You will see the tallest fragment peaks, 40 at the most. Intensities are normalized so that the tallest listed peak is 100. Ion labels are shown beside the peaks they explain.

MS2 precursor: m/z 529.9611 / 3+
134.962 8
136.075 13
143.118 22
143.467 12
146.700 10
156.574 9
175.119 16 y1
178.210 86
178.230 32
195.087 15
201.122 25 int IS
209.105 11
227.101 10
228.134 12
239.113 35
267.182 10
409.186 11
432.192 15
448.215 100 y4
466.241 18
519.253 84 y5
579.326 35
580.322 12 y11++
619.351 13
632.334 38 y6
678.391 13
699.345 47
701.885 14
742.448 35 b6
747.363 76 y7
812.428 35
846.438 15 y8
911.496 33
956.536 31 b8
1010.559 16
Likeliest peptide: VSK(gg)ISLVDLAGSER
Match confidence: 99%
Mods: a diglycine remnant of ubiquitin on K3
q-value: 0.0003
Observed mass: 1586.861 Da
Residues whose order the peaks leave open: V1-K3, I4-L6, G11-E13

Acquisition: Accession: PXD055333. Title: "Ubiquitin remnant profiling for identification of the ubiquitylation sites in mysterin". The sample was taken from Homo sapiens. Sample details: strain: HEK293T; material: cells; genotype: mysterin RZ finger mutant (H4509A) overexpression; extract: K-ε-GG ubiquitin remnant peptide enrichment. Enzyme used for proteolysis: trypsin. The mass spectrometer used was Orbitrap Fusion Lumos, with HCD as the fragmentation method.